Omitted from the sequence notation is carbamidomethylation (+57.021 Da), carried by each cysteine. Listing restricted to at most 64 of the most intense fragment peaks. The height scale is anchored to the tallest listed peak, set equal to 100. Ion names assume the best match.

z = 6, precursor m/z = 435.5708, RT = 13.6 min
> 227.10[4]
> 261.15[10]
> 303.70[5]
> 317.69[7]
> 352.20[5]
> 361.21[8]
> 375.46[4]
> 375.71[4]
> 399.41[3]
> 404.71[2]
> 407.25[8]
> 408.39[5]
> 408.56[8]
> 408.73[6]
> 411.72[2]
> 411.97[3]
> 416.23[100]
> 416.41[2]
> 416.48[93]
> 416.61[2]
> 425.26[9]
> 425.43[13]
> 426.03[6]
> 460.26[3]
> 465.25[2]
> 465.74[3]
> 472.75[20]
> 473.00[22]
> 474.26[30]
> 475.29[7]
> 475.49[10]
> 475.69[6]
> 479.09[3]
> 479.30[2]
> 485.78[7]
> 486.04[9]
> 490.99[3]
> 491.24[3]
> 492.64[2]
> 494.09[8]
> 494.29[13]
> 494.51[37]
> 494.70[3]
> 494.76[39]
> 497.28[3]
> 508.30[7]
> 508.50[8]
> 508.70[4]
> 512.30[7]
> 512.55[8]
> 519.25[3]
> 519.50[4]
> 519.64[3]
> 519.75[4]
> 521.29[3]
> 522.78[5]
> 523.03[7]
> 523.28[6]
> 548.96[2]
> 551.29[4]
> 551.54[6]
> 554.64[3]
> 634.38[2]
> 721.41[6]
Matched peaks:
mz,ion
497.28,y8 2+
554.64,y14 3+
407.25,b3
521.29,b4
261.15,b4 2+
634.38,b5
317.69,b5 2+
721.41,b6
361.21,b6 2+
474.26,b8 2+
522.78,b9 2+
551.29,b10 2+
352.20,b6-H2O 2+
465.25,b8-H2O 2+
465.74,b8-NH3 2+
523.28,b9 2+ isotope
Best candidate: RLHNLSPEPGSRRDEKRKGRGY, 0.90
Calculated monoisotopic mass: 2607.3854 Da
Error: -1.6 ppm
Backbone bonds with an ion: 8 of 21
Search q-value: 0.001
Protein: Large ribosomal subunit protein uL15/eL18 domain-containing protein (CHLRE_14g612450v5, A0A2K3CXF2)
Residues: 33-54
Species: Chlamydomonas reinhardtii
Precursor neutral mass: 2607.381 Da
Residues the ladder does not order: R1-H3, P7-E8, S11-D14, E15-Y22

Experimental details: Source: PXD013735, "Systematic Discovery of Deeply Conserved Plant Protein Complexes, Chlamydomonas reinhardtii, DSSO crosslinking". The sample derives from Chlamydomonas reinhardtii. Recorded for this sample: run type: fraction series; strain: UTEX 90; material: whole-cell native extract; treatment: DSSO crosslinking (0.5 mM, 1 hour); extract: size exclusion chromatography fraction of native extract; fraction: SEC fraction 15. Digested with chymotrypsin. These are CID spectra acquired on Orbitrap Fusion Lumos.